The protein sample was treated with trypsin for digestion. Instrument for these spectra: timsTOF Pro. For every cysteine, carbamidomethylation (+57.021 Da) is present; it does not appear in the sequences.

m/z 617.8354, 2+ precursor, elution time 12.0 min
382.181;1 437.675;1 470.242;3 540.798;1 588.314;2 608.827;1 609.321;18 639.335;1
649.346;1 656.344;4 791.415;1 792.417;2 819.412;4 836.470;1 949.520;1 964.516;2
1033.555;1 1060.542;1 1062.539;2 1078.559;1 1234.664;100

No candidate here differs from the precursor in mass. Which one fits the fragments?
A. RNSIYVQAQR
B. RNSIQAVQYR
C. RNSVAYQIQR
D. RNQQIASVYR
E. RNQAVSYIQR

E - RNQAVSYIQR. Matched b and y ions: 3 for A, 3 for B, 4 for C, 4 for D and 7 for E.

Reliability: near certain
What each peak is:
m/z 1234.664: precursor
m/z 609.321: precursor-17^2
m/z 819.412: b7
m/z 656.344: b6
m/z 470.242: b4
m/z 964.516: y8
m/z 791.415: a7
m/z 1078.559: y9
m/z 608.827: precursor-18^2
m/z 382.181: b3-17
m/z 836.470: y7
m/z 1060.542: b9